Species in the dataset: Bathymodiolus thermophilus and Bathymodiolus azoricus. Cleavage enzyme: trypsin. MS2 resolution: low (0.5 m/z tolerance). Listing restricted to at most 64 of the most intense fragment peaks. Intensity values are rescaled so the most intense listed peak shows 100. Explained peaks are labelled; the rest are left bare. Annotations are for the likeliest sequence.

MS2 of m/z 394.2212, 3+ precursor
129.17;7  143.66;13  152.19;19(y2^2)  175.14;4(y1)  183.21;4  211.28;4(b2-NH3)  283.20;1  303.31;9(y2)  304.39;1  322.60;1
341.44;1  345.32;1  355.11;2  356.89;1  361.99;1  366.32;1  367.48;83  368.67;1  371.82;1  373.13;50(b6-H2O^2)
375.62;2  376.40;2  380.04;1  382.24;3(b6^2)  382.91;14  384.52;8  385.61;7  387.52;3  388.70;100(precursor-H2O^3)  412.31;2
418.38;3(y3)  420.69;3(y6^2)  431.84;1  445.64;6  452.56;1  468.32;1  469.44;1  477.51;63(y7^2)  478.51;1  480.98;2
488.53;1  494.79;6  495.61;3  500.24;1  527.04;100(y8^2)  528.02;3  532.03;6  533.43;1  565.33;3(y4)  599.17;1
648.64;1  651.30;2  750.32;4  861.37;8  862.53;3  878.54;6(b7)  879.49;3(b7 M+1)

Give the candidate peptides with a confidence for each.
KVLQM[Oxidation]FDKR (very high, 99%)

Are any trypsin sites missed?
The enzyme failed to cut after K1 and K8, giving a count of 2.

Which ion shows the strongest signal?
m/z 527.04 represents y8^2, namely the last 8 residues (VLQMFDKR), charge 2+.